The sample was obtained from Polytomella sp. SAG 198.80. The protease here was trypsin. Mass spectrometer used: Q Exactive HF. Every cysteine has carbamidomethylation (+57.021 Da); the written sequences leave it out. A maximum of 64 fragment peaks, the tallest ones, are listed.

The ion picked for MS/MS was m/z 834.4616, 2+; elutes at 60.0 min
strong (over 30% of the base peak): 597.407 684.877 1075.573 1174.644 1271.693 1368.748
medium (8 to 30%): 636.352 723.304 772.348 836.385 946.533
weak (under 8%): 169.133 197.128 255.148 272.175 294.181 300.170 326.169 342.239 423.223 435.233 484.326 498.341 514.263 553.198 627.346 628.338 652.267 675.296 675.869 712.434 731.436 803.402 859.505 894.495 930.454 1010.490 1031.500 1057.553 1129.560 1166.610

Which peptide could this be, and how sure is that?
1) WLPPVESFDVRPLI, probability 0.99

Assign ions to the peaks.
ion	m/z
y12 2+	684.877
y11	1271.693
y12	1368.748
y9	1075.573
y5	597.407
y10	1174.644
y8	946.533
y11 2+	636.352
y7	859.505
y6	712.434
a2	272.175
y12-H2O 2+	675.869
int. PPVE	423.223
y4	498.341
y11-H2O 2+	627.346
int. PV-CO	169.133
int. PV	197.128
int. PVESFD	675.296
int. PVE	326.169
y3	342.239
b2	300.170
int. PPV	294.181